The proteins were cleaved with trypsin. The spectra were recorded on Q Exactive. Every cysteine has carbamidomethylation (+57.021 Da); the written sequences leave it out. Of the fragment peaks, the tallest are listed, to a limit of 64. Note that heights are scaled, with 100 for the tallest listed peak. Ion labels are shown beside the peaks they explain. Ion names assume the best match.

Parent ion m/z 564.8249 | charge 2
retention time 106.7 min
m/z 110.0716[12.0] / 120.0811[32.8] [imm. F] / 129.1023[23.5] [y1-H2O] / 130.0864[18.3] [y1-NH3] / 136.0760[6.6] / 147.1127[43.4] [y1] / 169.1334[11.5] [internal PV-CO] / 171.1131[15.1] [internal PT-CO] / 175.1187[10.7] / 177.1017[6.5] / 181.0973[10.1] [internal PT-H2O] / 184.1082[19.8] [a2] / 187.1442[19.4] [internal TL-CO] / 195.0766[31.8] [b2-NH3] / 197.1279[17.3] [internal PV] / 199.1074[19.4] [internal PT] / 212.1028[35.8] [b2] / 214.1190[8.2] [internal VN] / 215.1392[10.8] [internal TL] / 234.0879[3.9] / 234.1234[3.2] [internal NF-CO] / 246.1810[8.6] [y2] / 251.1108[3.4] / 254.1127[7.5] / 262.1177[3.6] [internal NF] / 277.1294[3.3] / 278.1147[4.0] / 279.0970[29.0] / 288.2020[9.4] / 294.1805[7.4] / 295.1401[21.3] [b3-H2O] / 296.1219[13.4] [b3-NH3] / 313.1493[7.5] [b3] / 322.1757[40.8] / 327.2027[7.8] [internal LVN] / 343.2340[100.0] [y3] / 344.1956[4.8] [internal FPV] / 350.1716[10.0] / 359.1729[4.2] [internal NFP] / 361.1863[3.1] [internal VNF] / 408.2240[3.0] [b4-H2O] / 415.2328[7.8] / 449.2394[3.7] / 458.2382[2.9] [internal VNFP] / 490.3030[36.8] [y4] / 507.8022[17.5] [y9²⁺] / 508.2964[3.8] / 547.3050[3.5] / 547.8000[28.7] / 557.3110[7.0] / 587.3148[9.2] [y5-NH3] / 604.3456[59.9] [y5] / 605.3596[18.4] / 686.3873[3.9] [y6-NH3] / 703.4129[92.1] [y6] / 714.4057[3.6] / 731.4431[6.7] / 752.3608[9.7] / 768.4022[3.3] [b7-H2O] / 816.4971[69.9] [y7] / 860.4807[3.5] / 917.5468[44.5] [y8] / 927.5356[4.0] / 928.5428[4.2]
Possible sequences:
1. NPTLVNFPVK, probability 0.99
Modifications: none
Explained intensity: 76%
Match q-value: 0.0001
Observed mass: 1127.635 Da